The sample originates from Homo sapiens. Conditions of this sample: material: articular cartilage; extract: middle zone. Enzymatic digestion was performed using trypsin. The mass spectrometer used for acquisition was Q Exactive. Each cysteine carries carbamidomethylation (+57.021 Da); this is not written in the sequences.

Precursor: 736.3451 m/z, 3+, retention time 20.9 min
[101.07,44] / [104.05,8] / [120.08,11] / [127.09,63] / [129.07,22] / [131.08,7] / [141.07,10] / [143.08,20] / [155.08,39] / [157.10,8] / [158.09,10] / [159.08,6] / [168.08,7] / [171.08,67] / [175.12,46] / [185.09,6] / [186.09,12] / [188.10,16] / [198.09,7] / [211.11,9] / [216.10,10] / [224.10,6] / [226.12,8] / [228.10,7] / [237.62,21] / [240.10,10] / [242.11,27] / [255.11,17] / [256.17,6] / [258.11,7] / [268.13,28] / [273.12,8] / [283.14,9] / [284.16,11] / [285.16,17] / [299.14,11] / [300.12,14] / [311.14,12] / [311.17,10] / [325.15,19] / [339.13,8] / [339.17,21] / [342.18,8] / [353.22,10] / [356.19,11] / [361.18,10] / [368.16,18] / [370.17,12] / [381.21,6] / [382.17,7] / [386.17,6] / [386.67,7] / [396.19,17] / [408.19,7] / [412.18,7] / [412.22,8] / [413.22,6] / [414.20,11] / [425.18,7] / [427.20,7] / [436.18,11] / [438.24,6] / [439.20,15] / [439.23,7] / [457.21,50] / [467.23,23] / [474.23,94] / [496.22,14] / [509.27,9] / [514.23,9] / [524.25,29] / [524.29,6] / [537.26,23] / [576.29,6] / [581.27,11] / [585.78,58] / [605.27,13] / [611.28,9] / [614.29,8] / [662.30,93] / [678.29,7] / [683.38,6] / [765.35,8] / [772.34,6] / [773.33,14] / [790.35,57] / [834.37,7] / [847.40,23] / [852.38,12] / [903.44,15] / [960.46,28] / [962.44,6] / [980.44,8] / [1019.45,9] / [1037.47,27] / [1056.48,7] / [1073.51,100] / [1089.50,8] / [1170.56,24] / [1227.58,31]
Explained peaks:
* 1073.51 = y10
* 474.23 = y4
* 662.30 = y6
* 171.08 = internal-GP(ox)
* 127.09 = internal-GP-CO
* 585.78 = y11²⁺
* 790.35 = y7
* 457.21 = b6
* 175.12 = y1
* 101.07 = a2
* 155.08 = internal-GP
* 1227.58 = y12
* 524.25 = internal-PP(ox)GAQG
* 268.13 = internal-GPP(ox)
* 960.46 = y9
* 242.11 = internal-GP(ox)A
* 1037.47 = b13
* 1170.56 = y11
* 467.23 = internal-PP(ox)GAQ
* 537.26 = y10²⁺
* 847.40 = y17²⁺
* 129.07 = b2
* 237.62 = y4²⁺
* 339.17 = internal-P(ox)AGP
* 143.08 = internal-GP(ox)-CO
* 325.15 = internal-GPP(ox)G
* 368.16 = b5-H2O
* 396.19 = internal-QGPP(ox)
* 255.11 = b4-H2O
* 188.10 = a3
* 439.20 = b6-H2O
* 903.44 = y8
* 496.22 = b7-H2O
* 773.33 = y7-NH3
* 300.12 = internal-P(ox)GE
* 605.27 = y5
* 370.17 = internal-P(ox)GAQ
* 852.38 = b11
* 186.09 = internal-QG
* 356.19 = internal-GLQG
* 299.14 = internal-GP(ox)AG
* 284.16 = internal-P(ox)GL
* 240.10 = internal-SGP(ox)-H2O
* 141.07 = internal-AS-H2O
* 361.18 = y3
* 216.10 = b3
* 158.09 = y1-NH3
* 283.14 = internal-QGP
* 509.27 = internal-PP(ox)GLQ
* 211.11 = internal-PP(ox)
* 611.28 = b8
* 1019.45 = b13-H2O
* 514.23 = b7
* 273.12 = b4
* 157.10 = internal-P(ox)A-CO
* 614.29 = y12²⁺
* 412.22 = internal-P(ox)GLQ
* 104.05 = imm M
* 980.44 = b12
* 226.12 = internal-AGP
* 834.37 = b11-H2O
* 427.20 = internal-P(ox)GAQG
* 386.67 = y7-H2O²⁺
* 198.09 = b3-H2O
* 1056.48 = y10-NH3
* 258.11 = internal-SGP(ox)
* 131.08 = internal-AS-CO
* 772.34 = y7-H2O
* 962.44 = b12-H2O
* 185.09 = internal-P(ox)A
* 381.21 = internal-PP(ox)GL
* 386.17 = b5
* 159.08 = internal-AS
Rank 1: GASGP(ox)AGPP(ox)GAQGPP(ox)GLQGMP(ox)GER (prob. 0.75)